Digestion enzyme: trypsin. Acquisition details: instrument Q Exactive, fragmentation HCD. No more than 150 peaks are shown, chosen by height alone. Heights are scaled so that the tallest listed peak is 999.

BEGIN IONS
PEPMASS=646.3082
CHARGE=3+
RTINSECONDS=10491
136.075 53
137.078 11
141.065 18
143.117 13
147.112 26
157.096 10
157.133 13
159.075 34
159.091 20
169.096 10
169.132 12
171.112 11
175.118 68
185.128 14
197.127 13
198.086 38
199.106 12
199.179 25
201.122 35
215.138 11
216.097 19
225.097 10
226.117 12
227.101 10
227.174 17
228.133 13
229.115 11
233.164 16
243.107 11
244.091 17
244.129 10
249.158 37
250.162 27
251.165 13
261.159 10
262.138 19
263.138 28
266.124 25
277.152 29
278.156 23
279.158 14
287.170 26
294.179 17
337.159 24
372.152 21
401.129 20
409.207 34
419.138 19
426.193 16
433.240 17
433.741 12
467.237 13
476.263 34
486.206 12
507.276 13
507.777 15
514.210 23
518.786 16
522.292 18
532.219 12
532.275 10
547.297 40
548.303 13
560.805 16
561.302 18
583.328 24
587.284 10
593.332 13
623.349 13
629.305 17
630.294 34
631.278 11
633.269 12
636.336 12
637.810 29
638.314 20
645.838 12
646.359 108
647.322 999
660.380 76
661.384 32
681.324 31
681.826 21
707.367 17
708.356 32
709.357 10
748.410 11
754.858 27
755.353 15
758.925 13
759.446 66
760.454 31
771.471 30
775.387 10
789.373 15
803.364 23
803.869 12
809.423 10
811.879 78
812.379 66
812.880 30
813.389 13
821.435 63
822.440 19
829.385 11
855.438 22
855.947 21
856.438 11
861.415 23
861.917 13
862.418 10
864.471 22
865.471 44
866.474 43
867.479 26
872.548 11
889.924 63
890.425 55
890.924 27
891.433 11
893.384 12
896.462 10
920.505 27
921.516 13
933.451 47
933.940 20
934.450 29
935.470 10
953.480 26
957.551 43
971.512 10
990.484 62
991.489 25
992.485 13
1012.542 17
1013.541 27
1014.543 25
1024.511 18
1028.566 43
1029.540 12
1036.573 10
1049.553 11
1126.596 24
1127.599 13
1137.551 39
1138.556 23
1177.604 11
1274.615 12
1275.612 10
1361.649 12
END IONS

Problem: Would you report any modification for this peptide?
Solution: No.

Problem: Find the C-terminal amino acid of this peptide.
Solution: The residue is lysine (K).

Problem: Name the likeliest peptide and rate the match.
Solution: KGENFSHFGPEANLFDK (99%)

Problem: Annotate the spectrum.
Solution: 811.879 [y14^2]; 812.379 [y14^2 isotope]; 990.484 [y9]; 933.451 [y8]; 1137.551 [y10]; 409.207 [y3]; 681.324 [y12^2]; 812.880 [y14^2 2nd isotope]; 934.450 [y8 isotope]; 637.810 [y11^2]; 754.858 [y13^2]; 147.112 [y1]; 287.170 [a3]; 991.489 [y9 isotope]; 803.364 [y14-NH3^2]; 1138.556 [y10 isotope]; 681.826 [y12^2 isotope]; 638.314 [y11^2 isotope]; 262.138 [y2]; 522.292 [y4]; 707.367 [y6]; 755.353 [y13^2 isotope]; 992.485 [y9 2nd isotope]; 467.237 [y8^2]; 486.206 [int(NFSH)]; 1361.649 [y12]; 803.869 [y14-NH3^2 isotope]; 636.336 [y5]; 1274.615 [y11]; 829.385 [b15-H2O^2]; 244.129 [y2-H2O]; 1275.612 [y11 isotope]; 169.096 [b2-NH3]